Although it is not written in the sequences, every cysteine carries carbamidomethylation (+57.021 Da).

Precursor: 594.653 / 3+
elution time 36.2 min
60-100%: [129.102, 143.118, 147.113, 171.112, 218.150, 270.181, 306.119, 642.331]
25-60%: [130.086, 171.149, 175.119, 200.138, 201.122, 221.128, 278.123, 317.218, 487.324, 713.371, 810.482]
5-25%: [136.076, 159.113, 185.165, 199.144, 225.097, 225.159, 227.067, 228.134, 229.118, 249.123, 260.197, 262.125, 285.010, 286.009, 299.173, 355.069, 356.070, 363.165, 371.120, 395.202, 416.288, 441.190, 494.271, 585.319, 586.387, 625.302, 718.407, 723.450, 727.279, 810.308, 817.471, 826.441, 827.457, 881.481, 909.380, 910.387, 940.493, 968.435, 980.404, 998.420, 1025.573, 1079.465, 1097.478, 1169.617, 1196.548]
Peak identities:
ion	m/z
a2+	143.118
y1-H2O+	129.102
y1+	147.113
b2+	171.112
y2+	218.150
b3+	270.181
y1-NH3+	130.086
int VV-CO	171.149
y2-NH3+	201.122
y3+	317.218
y5+	487.324
y8+	810.482
y2-H2O+	200.138
y3++	159.113
int VE	229.118
int VV	199.144
y12++	585.319
y7+	723.450
int SHVA	395.202
b12+	1196.548
y10+	1025.573
y4+	416.288
y6+	586.387
y12+	1169.617
int SH	225.097
Interpretation: GLVVEDGSSQSHVAVVAK (high)
Elemental formula: C76H128N22O27; Theoretical neutral mass: 1780.9319 Da; Explained intensity: 54%; Bond coverage: 12 of 17; Order taken from the database: G1-L2, V4-D6, G7-S8, S9-Q10

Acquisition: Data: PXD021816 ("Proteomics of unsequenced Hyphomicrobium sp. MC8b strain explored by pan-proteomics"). Species of origin: Hyphomicrobium sp. MC8b. Conditions of this sample: strain: MC8b; material: cells; medium: mineral minimal medium; time: exponential phase; genome: PRJEB40967. The protease here was trypsin. Source instrument: Q Exactive HF.